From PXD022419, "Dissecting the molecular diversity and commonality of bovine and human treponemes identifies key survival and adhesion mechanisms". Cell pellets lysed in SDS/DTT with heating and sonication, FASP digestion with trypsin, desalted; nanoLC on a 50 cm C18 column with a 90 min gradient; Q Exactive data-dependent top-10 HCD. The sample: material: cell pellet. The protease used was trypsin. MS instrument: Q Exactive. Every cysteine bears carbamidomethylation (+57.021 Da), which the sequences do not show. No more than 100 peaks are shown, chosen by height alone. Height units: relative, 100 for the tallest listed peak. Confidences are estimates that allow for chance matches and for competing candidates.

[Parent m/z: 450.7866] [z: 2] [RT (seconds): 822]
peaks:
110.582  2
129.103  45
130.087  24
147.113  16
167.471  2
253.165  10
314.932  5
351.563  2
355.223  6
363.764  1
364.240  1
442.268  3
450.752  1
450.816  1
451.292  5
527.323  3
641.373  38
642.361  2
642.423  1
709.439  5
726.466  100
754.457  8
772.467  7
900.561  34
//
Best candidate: LRKENLK [0.70]
Fragment matches:
- y_1 +K, 147.113
- b_4, 527.323
- b_5 +N, 641.373
- b_6 +L, 754.457
- y_1-H2O, 129.103
- y_1-NH3, 130.087
- b_2-NH3, 253.165
- a_6, 726.466
- precursor-NH3++, 442.268
- precursor, 900.561